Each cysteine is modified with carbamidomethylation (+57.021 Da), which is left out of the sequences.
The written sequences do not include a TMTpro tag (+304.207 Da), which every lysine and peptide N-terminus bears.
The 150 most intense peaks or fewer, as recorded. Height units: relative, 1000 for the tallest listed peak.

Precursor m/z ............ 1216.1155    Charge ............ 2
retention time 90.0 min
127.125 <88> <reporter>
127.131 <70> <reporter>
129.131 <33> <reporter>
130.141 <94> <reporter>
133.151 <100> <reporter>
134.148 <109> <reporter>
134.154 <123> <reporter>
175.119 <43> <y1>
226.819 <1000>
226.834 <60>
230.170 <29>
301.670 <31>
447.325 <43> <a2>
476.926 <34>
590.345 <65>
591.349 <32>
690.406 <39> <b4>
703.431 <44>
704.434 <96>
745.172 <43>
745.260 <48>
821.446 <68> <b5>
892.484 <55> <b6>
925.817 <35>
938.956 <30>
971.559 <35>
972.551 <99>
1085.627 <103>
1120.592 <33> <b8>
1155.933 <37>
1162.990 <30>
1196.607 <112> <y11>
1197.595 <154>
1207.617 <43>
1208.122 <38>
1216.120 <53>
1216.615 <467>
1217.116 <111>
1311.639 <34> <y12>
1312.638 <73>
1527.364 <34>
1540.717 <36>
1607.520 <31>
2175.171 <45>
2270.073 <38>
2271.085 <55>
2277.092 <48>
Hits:
1) GLTNMALDDSALQGFFGVDR (prob. 0.90)
Error: -0.4 ppm
Matched intensity: 25%
Bond coverage: 6 of 19
Observed mass: 2430.216 Da

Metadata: Proteolysis: trypsin. The instrument used was Orbitrap Fusion Lumos.